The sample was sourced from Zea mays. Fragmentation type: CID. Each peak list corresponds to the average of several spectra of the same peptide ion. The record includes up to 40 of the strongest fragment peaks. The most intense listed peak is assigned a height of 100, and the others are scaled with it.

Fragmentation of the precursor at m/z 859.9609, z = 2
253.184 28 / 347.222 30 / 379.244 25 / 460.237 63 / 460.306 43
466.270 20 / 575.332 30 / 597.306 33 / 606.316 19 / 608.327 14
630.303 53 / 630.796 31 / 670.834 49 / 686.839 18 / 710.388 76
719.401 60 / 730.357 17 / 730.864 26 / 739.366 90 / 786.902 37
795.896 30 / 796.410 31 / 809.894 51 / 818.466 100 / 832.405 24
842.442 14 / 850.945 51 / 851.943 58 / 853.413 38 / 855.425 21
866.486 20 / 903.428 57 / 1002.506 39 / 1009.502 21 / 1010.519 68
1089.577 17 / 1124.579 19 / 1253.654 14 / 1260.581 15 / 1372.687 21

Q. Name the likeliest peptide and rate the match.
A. KLHSMLGVYDDILSK
P(correct): 99%

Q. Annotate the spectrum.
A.
ion	m/z
y3	347.222
b3	379.244
y4	460.306
b4	466.270
y5	575.332
b5	597.306
b11++	630.303
b11++ isotope	630.796
y12++	670.834
b12++	686.839
b6	710.388
y13-H2O++	730.357
y13-NH3++	730.864
y13++	739.366
b14++	786.902
y14++	795.896
y14++ isotope	796.410
p-H2O++	850.945
y7	853.413
b8	866.486
y9	1009.502
y11	1253.654
b12	1372.687

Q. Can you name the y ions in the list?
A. y3, y4, y5, y7, y9, y11, y12, y13 and y14.

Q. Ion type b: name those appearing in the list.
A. b3, b4, b5, b6, b8, b11, b12 and b14.

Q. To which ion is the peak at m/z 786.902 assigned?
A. Ion b14++ is the peak at m/z 786.902: the first 14 residues (KLHSMLGVYDDILS), charge 2+.